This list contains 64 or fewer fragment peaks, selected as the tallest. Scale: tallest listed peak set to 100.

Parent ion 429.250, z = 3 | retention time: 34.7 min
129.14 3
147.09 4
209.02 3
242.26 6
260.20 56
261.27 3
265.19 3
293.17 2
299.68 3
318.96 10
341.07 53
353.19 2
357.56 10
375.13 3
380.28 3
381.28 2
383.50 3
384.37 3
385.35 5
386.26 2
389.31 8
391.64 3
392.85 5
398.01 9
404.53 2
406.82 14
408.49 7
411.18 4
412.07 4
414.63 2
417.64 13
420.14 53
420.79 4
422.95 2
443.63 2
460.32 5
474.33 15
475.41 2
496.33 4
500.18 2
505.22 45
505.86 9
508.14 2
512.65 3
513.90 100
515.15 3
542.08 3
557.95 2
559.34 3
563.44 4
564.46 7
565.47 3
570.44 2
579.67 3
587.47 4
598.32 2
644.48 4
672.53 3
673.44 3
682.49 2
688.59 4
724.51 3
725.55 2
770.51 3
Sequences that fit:
- KKPEDTIVDIK (confidence 99%)
Modifications: none
Bonds covered: 5 of 10
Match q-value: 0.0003
From protein: Protein AroA(G) (aroA, P39912)
Residues: 100-110
Protein's organism: Bacillus subtilis
Peak labels: y1 at 147.09 | y2 at 260.20 | b6-H2O++ at 341.07 | b7-H2O++ at 398.01 | b7++ at 406.82 | y4 at 474.33 | y4 M+1 at 475.41 | b9-H2O++ or b9-NH3++ at 505.22 | b9++ at 513.90 | y5 at 587.47 | b5 at 598.32

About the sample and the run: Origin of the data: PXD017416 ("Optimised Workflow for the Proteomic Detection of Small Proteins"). The biological source of the sample is Bacillus subtilis subsp. subtilis str. 168. Sample conditions: strain: 168 trp+; material: cells; extract: trypsin digest; method: LTQ Orbitrap Elite, CID. Proteins were subjected to digestion with trypsin. For these spectra the fragmentation method was CID. Fragment m/z values are accurate only to about 0.5.